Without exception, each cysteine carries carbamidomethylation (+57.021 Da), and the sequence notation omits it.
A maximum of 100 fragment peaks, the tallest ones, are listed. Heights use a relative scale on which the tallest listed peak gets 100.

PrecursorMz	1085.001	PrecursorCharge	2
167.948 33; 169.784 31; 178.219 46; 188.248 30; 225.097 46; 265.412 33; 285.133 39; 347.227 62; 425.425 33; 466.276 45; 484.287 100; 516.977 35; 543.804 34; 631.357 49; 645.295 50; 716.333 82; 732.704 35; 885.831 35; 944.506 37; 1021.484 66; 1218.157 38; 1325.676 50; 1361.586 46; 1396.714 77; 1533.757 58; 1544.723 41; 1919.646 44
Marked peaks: 347.227 = y3+, 484.287 = y4+, 631.357 = y5+, 645.295 = b6+, 716.333 = b7+, 466.276 = y4-H2O+
Peptide call: ATSFTHAM[Oxidation]QM[Oxidation]GTEIFHSLK
Confidence in the match: highly likely
Modified residues: oxidation on M8 and oxidation on M10
Molecular formula: C94H145N25O30S2
Bond coverage: 5 of 18
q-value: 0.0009
Species: Flavobacterium johnsoniae
Precursor neutral mass: 2167.987 Da
Order taken from the database: A1-H6, M8-I14, S17-K19

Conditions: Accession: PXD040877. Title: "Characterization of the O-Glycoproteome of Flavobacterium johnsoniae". The material is from Flavobacterium johnsoniae UW101. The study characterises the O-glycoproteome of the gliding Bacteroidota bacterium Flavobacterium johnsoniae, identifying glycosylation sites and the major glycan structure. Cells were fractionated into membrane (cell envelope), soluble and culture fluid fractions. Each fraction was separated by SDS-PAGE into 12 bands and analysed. The proteins were cleaved with trypsin. MS instrument: Orbitrap Fusion Lumos.